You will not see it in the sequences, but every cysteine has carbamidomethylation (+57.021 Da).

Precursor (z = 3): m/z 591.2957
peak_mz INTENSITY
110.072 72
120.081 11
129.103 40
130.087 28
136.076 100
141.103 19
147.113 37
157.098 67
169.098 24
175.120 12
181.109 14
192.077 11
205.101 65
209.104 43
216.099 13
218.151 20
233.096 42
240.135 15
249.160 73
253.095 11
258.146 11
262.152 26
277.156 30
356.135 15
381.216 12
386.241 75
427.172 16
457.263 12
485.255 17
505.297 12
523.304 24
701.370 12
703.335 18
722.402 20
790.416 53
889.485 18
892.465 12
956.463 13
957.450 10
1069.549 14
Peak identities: 110.072 -> H immonium, 129.103 -> y1-H2O, 130.087 -> y1-NH3, 136.076 -> Y immonium, 141.103 -> int(PA-CO), 147.113 -> y1, 169.098 -> int(PA), 181.109 -> int(AH-CO), 209.104 -> int(AH), 218.151 -> y2, 240.135 -> int(PAA), 249.160 -> a2, 262.152 -> y5 2+, 277.156 -> b2, 356.135 -> int(HW(+31.99)), 386.241 -> y4, 427.172 -> int(AHW(+31.99)), 485.255 -> b4, 523.304 -> y5, 722.402 -> y7, 892.465 -> y9-CH4SO, 956.463 -> y9, 1069.549 -> y10
Putative peptide: YLAHW(+31.99)LSM(+15.99)AQHPAAK [highly likely]
Modified residues: dioxidation on W5 and oxidation on M8
Calculated mass: 1770.8512 Da
Intensity explained: 66%
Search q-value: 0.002
Protein: Phosphoenolpyruvate carboxykinase, cytosolic [GTP] (PCK1, P35558)
Residues: 493-507
Organism: Homo sapiens
Precursor neutral mass: 1770.865 Da
Order taken from the database: Y1-L2, A3-H4, S7-M8, A9-Q10, P12-A13

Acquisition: This sample is of Homo sapiens origin. Protease used: trypsin. Tandem mass spectra were obtained on Q Exactive by means of HCD fragmentation.